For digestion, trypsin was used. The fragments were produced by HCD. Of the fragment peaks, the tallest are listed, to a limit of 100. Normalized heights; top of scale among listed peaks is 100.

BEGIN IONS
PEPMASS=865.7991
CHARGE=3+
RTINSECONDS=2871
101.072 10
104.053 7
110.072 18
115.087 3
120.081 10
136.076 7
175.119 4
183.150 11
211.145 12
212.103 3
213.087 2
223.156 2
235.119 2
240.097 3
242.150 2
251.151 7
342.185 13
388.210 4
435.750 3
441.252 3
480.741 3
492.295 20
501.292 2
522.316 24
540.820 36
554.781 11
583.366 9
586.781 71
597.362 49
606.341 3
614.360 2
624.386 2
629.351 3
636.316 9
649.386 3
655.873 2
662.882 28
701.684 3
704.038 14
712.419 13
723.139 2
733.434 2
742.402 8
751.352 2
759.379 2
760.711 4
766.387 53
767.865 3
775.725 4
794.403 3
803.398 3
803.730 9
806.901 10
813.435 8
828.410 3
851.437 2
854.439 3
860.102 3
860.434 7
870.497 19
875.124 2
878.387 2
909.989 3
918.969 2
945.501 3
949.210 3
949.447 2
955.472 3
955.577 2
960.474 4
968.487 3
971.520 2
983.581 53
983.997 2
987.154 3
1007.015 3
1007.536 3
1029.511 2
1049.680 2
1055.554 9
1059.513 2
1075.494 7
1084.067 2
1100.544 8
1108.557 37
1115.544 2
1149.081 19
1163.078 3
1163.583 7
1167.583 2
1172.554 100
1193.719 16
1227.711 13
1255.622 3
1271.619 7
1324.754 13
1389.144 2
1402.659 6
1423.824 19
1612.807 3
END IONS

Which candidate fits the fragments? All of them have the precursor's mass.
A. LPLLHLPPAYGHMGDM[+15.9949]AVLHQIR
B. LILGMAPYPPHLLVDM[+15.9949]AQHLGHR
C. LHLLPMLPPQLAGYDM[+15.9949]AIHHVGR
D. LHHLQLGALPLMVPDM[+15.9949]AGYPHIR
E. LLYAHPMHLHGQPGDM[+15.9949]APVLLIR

D - LHHLQLGALPLMVPDM[+15.9949]AGYPHIR. Matched b and y fragment ions: 3 for A, 1 for B, 4 for C, 29 for D and 1 for E.

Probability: 99%
Annotation: {"imm. Q": 101.07, "imm. M": 104.05, "imm. H": 110.07, "imm. Y": 136.08, "y1": 175.12, "int(LP-CO)": 183.15, "int(LP)": 211.15, "int(PD)": 213.09, "a2": 223.16, "int(PH)": 235.12, "int(LQ)": 242.15, "b2": 251.15, "int(PLM)": 342.19, "b3": 388.21, "b8++": 435.75, "int(PLMV)": 441.25, "y8++": 480.74, "b9++": 492.30, "b4": 501.29, "y4": 522.32, "b10++": 540.82, "y10-CH4SO++": 554.78, "y10++": 586.78, "b11++": 597.36, "b5": 629.35, "y11++": 636.32, "b12++": 662.88, "b13++": 712.42, "y6": 742.40, "y14++": 806.90, "y7": 813.44, "y15-H2O++": 854.44, "b8": 870.50, "y8": 960.47, "b9": 983.58, "y9": 1075.49, "y10-CH4SO": 1108.56, "y10": 1172.55, "b11": 1193.72, "y11": 1271.62, "b12": 1324.75, "y12": 1402.66, "b13": 1423.82, "y14": 1612.81}